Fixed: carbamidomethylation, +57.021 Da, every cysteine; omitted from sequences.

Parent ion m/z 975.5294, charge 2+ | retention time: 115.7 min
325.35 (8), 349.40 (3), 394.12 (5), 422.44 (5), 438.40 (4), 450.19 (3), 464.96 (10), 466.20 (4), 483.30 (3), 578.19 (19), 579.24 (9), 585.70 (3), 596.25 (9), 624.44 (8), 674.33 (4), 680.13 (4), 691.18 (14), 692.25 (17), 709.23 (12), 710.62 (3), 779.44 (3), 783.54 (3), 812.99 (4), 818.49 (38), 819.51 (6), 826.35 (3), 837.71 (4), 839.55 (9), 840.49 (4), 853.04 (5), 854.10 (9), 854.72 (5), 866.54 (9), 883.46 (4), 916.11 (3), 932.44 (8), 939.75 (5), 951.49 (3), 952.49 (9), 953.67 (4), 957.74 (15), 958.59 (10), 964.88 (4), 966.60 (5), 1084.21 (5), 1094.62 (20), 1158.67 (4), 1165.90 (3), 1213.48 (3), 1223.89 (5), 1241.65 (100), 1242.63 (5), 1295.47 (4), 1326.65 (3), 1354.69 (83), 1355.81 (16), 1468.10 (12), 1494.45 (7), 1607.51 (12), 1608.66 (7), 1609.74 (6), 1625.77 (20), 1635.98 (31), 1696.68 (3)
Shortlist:
* ENAPAIIFIDEIDAIATK[Label:13C(6)]	high, 99%
PTMs: a heavy SILAC label on K18; Formula: C82[13C]6H142N20O29; Theoretical neutral mass: 1949.0453 Da; Precursor mass error: -0.5 ppm; Matched intensity: 72%; Cleavages seen: 11 of 17; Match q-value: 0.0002; Stretches of unproven order: E1-N2, P4-A5, I9-D10, D13-A14, A16-K18
Fragment ions:
325.35,y3
394.12,b4-H2O
438.40,y4
483.30,b5
578.19,b6-H2O
596.25,b6
624.44,y6
691.18,b7-H2O
692.25,b7-NH3
709.23,b7
818.49,y15²⁺
839.55,b8-NH3
840.49,b8-NH3 13C
854.10,y16²⁺
866.54,y8
951.49,b9-H2O
952.49,b9-NH3
953.67,b9-NH3 13C
966.60,parent-H2O²⁺
1094.62,y10
1213.48,b11
1241.65,y11
1242.63,y11 13C
1326.65,b12
1354.69,y12
1355.81,y12 13C
1468.10,y13
1625.77,b15
1635.98,y15

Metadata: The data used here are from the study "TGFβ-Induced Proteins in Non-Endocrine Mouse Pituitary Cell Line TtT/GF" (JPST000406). Sample source (organism): Mus musculus. Sample conditions: strain: TtT/GF; material: cultured cells; silac mix: vehicle (light) and SB431542 TGFβ receptor I inhibitor (heavy); fraction: fraction 4. The protein sample was treated with trypsin for digestion. For these measurements the instrument was LTQ Orbitrap. Low-resolution MS/MS; allow 0.5 m/z on fragment masses.